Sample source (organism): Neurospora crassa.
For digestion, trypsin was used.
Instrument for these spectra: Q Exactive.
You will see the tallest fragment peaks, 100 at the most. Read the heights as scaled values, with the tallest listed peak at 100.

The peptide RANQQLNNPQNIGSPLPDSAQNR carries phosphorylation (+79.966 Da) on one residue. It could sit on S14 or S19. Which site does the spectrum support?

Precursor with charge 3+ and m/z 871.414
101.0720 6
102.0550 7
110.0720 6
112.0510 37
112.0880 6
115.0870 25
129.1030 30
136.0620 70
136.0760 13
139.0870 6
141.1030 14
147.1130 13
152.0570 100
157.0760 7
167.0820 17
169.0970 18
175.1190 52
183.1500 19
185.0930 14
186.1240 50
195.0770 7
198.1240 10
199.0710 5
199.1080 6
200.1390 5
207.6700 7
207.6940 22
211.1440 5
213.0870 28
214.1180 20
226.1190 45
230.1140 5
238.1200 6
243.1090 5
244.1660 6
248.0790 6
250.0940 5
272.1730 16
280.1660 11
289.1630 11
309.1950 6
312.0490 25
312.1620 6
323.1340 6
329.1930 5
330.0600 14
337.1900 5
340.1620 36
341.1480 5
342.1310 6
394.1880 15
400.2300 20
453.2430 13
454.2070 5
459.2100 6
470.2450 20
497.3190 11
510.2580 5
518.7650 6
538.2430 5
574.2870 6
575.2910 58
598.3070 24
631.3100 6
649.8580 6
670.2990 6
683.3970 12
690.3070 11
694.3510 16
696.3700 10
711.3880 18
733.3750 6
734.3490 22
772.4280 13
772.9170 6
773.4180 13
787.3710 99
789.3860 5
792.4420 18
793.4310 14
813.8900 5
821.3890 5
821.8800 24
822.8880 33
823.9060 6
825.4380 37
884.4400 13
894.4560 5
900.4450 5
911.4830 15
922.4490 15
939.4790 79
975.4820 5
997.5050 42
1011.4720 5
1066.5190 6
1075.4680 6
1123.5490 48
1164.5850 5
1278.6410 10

S14 is the site: RANQQLNNPQNIGS(+79.97)PLPDSAQNR. S14, not S19, is consistent with y5 at 575.2910, y7 at 787.3710 and y9 at 997.5050.

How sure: near certain, 99%
Marked peaks: Q immonium = 101.0720 | R-NH3 immonium = 112.0880 | y1 = 175.1190 | y2 = 289.1630 | NPQ internal = 340.1620 | y7++ = 394.1880 | PQNI internal = 453.2430 | NNPQ internal = 454.2070 | b4 = 470.2450 | b9-NH3++ = 510.2580 | b9++ = 518.7650 | b10-NH3++ = 574.2870 | y5 = 575.2910 | b5 = 598.3070 | b11-NH3++ = 631.3100 | a6 = 683.3970 | y6 = 690.3070 | b6-NH3 = 694.3510 | b12++ = 696.3700 | b6 = 711.3880 | y7 = 787.3710 | b7 = 825.4380 | y8 = 900.4450 | a8 = 911.4830 | b8-NH3 = 922.4490 | b8 = 939.4790 | y9 = 997.5050 | y10-H3PO4 = 1066.5190 | y11-H3PO4 = 1123.5490 | b10 = 1164.5850 | b11 = 1278.6410